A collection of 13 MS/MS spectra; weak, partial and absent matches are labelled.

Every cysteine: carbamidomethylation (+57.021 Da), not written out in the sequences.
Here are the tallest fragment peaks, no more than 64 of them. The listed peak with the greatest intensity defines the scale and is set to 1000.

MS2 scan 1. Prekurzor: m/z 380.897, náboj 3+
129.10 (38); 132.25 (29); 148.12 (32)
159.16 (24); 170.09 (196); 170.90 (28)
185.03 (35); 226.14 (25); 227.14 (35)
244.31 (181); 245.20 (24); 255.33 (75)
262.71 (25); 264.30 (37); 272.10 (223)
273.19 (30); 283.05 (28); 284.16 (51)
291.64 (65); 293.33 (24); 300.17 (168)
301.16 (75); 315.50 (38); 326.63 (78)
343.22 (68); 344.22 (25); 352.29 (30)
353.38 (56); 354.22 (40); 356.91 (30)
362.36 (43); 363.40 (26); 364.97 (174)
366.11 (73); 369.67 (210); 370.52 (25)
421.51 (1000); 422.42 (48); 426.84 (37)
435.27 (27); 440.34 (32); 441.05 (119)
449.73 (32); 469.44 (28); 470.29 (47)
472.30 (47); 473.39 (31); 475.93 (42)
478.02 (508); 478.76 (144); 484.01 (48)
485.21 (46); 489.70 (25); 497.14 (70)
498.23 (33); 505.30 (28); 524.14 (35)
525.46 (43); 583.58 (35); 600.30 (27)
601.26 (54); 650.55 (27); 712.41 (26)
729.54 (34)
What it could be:
1. WLLKQEVPK (99%)
Backbone bonds with an ion: 7 of 8
Order not fixed by the main ion series: P8-K9
Matched peaks: y2 = 244.31 | y3 = 343.22 | y4 = 472.30 | y5 = 600.30 | y6(2+) = 364.97 | y7(2+) = 421.51 | y8(2+) = 478.02 | b2 = 300.17 | a2 = 272.10

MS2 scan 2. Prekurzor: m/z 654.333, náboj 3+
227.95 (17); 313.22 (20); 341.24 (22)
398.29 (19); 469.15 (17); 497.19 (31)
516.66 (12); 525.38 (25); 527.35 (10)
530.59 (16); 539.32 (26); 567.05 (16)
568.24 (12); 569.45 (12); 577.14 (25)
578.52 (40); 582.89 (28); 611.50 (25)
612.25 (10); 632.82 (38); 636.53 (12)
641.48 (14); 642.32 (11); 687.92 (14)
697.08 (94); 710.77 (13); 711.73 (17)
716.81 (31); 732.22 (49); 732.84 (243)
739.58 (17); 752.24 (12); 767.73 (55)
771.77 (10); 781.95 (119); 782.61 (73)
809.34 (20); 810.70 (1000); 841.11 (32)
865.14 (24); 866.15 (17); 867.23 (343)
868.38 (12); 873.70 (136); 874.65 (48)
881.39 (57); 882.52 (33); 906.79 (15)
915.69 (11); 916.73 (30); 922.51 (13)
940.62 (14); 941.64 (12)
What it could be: none found

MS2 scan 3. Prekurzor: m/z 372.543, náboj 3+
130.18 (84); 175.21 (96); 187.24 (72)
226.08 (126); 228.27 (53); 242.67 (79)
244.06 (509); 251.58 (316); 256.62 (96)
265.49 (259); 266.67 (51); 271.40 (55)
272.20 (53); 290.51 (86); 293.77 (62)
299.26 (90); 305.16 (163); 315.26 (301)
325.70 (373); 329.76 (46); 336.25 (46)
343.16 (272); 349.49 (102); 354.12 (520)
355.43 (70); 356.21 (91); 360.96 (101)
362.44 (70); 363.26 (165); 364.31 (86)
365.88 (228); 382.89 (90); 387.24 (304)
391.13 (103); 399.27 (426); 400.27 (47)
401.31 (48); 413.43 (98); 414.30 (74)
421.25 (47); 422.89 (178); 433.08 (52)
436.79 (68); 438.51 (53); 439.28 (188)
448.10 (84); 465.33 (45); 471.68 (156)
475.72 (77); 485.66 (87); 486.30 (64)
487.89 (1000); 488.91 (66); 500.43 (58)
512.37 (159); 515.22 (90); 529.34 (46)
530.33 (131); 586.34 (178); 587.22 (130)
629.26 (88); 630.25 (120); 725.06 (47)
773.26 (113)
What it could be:
1. GHVVHGWAPR (85%)
2. something unlisted (15%)
Backbone bonds with an ion: 6 of 9
Protein: Os04g0274100 protein (Os04g0274100, A0A0P0W828)
Order not fixed by the main ion series: G1-V4
Matched peaks: y1 = 175.21 | y3 = 343.16 | y4 = 529.34 | y5 = 586.34 | y5(2+) = 293.77 | y6(2+) = 362.44 | b5 = 530.33 | b7 = 773.26 | b7(2+) = 387.24 | b8(2+) = 422.89 | b9(2+) = 471.68 | b5(2+) or y4(2+) = 265.49

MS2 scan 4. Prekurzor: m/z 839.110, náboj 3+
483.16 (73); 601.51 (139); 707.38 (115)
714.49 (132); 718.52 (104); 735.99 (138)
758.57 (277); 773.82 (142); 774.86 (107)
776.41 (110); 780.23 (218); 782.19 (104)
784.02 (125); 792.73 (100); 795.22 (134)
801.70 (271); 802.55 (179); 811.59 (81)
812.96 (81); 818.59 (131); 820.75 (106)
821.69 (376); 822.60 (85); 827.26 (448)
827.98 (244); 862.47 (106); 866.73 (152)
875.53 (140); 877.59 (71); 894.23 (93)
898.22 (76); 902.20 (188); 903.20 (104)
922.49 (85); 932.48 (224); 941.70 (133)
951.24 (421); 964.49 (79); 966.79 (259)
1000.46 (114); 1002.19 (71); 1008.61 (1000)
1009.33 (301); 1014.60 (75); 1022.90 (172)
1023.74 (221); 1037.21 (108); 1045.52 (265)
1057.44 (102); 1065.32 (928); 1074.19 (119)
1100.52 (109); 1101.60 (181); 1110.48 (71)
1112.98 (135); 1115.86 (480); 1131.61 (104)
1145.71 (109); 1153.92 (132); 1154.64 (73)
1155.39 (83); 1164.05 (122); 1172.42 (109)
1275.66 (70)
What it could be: not identified

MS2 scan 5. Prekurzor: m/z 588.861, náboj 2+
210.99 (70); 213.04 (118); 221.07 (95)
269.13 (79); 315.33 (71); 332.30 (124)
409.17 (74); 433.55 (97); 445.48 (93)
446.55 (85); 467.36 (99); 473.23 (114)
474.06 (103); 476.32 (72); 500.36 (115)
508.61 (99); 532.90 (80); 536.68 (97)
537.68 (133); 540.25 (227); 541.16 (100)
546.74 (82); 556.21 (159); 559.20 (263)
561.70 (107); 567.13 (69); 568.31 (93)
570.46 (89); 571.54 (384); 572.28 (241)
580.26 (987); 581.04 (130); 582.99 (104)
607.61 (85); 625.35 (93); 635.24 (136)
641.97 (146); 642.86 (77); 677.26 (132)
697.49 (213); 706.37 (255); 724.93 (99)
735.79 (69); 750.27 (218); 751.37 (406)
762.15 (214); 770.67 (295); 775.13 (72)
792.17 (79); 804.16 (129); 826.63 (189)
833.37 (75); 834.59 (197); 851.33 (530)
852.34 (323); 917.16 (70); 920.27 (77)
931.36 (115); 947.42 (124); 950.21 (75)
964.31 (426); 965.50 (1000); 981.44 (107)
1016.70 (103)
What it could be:
1. VLITGTFLANK (70%)
2. something unlisted (30%)
Matched peaks: y3 = 332.30 | y7 = 750.27 | y8 = 851.33 | y9 = 964.31 | b2 = 213.04 | y8-18 = 833.37 | y9-17 = 947.42 | b4-18 = 409.17 | b6-18 = 567.13 | y8+i = 852.34

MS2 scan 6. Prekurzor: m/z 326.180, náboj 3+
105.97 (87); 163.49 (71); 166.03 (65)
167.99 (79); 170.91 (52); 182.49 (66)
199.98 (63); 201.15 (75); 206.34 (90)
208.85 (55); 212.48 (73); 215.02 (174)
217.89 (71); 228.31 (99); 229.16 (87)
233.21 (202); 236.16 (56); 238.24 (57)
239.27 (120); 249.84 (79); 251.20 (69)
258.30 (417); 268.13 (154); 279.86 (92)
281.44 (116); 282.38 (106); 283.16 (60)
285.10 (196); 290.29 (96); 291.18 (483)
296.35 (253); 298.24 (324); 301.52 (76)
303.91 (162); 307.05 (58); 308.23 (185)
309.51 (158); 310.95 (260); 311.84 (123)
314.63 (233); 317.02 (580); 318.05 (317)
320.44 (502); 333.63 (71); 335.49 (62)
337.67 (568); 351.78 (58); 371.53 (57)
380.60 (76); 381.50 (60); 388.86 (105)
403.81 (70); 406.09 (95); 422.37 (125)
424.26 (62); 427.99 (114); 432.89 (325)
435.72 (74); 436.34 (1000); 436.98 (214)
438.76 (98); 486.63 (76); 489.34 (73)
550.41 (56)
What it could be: unknown

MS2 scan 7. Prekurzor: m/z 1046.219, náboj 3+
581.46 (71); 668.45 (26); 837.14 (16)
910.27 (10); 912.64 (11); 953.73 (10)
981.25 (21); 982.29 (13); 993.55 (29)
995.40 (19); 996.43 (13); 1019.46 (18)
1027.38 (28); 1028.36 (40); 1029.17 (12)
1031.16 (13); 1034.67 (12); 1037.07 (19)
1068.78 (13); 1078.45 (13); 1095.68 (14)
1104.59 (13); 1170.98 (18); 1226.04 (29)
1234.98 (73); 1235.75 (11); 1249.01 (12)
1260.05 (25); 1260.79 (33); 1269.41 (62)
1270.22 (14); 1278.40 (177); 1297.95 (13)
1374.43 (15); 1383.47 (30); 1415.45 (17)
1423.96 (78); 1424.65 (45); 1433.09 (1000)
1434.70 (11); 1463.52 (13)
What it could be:
1. GFAGAHADAVTVSLGPAGALAYSAANQSPLVPR (90%)
Backbone bonds with an ion: 4 of 32
Order not fixed by the main ion series: F2-Q27, P29-V31, P32-R33
Matched peaks: y5 = 581.46 | y6 = 668.45 | y32(3+) = 1027.38 | b27(2+) = 1234.98 | b28(2+) = 1278.40 | b31(2+) = 1433.09 | b27-18(2+) = 1226.04

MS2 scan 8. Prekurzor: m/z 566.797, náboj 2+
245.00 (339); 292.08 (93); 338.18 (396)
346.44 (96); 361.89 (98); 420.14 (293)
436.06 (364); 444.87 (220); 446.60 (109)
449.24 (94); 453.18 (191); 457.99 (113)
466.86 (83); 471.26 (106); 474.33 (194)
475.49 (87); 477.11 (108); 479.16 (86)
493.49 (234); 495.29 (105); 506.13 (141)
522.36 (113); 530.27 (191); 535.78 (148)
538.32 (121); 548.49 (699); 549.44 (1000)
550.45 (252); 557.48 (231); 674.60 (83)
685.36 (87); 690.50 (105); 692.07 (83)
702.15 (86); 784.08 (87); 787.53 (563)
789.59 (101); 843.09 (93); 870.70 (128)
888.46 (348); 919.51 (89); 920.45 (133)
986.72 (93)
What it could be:
1. FPTPLEVSDK (95%)
Backbone bonds with an ion: 5 of 9
Order not fixed by the main ion series: L5-E6, V7-K10
Matched peaks: y6 = 690.50 | y7 = 787.53 | y8 = 888.46 | y8(2+) = 444.87 | y9(2+) = 493.49 | b2 = 245.00 | b6 = 685.36 | b5-18 = 538.32

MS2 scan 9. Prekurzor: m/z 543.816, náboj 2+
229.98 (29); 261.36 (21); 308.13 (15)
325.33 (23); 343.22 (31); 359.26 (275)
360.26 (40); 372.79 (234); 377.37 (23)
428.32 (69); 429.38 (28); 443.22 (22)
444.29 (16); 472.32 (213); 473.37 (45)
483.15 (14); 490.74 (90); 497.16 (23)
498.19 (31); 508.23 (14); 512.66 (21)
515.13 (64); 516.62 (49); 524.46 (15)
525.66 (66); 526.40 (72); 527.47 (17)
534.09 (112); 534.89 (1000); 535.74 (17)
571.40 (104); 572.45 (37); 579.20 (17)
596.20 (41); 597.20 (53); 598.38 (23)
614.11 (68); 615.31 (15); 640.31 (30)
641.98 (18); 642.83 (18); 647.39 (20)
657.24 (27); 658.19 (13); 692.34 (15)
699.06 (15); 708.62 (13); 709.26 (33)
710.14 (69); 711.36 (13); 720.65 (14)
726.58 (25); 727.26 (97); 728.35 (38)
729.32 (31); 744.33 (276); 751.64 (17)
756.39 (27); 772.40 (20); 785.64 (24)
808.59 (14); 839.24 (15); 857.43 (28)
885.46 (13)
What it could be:
1. QTIPSSLVNK (90%)
Backbone bonds with an ion: 3 of 9
Protein: Os05g0566900 protein (Os05g0566900, B9FLN2)
Order not fixed by the main ion series: Q1-T2, P4-L7, V8-K10
Matched peaks: y7 = 744.33 | y7(2+) = 372.79 | y8 = 857.43 | b2 = 229.98 | b7 = 727.26 | b6-18 = 596.20 | b6-17 = 597.20 | b7-18 = 709.26 | precursor-18(2+) = 534.89 | b6-17+i = 598.38 | b7+i = 728.35

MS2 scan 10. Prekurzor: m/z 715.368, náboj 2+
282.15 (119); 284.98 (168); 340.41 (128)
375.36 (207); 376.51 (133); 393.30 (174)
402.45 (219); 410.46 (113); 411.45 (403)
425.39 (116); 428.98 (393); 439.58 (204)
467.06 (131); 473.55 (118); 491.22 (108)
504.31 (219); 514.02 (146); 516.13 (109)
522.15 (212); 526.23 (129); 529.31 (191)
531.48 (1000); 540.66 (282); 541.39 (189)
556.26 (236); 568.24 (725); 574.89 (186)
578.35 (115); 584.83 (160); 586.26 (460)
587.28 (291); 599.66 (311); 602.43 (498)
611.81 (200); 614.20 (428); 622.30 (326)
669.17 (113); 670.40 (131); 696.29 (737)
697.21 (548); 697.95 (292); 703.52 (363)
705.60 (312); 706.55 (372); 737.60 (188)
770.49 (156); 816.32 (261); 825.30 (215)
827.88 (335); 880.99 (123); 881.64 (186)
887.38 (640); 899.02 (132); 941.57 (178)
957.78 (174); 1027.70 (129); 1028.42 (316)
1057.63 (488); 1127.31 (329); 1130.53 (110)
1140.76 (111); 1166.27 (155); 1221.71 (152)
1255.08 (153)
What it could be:
1. DALNEALTAEVQR (99%)
Backbone bonds with an ion: 9 of 12
Order not fixed by the main ion series: D1-A2, N4-E5, Q12-R13
Matched peaks: y4 = 531.48 | y5 = 602.43 | y6 = 703.52 | y7 = 816.32 | y8 = 887.38 | y10 = 1130.53 | y11(2+) = 622.30 | b6 = 614.20 | b10 = 1028.42 | b11 = 1127.31 | b3-18 = 282.15 | b5-17 = 526.23 | precursor-18(2+) = 706.55

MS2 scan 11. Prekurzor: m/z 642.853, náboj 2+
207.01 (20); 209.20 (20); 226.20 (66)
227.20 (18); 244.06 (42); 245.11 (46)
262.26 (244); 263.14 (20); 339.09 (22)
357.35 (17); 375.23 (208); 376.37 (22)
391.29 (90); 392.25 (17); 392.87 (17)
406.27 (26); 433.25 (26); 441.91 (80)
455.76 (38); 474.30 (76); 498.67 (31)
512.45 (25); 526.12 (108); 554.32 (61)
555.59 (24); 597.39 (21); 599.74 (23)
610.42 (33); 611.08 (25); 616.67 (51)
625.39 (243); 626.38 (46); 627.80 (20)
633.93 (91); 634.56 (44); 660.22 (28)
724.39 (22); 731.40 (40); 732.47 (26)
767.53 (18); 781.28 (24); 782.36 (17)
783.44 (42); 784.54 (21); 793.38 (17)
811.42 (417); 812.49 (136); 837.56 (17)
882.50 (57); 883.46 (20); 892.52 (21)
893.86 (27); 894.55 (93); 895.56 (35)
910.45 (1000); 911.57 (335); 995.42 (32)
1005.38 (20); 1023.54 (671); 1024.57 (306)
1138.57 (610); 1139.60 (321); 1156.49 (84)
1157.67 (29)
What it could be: no confident match

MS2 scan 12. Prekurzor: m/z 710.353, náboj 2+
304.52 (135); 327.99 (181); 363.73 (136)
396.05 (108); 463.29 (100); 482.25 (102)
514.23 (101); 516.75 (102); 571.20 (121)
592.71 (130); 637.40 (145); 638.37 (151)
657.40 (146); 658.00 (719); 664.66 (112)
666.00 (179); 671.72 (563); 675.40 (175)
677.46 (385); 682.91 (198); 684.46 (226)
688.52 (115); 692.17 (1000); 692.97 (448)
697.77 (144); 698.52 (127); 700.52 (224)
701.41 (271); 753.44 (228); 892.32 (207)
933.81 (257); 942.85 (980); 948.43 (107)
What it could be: not identified

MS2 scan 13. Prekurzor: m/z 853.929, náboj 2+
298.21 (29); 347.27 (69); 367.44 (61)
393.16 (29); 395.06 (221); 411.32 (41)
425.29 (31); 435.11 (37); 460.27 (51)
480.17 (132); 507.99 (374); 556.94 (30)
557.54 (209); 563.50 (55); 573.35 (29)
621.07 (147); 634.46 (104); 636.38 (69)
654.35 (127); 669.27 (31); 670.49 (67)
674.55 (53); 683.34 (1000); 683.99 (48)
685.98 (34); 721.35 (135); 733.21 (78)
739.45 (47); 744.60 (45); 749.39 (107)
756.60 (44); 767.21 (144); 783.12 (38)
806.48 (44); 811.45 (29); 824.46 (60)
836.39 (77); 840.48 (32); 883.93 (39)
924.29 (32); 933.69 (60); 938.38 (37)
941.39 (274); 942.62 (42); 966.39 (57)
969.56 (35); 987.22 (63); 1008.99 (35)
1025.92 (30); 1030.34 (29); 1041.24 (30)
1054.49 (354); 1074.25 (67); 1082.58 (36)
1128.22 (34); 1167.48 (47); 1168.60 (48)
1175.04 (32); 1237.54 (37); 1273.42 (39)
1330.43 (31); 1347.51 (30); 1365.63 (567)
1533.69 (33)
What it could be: no confident match

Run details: organism=Oryza sativa. Proteins were subjected to digestion with trypsin. MS/MS acquired on LTQ Orbitrap. Fragment m/z values are accurate only to about 0.5.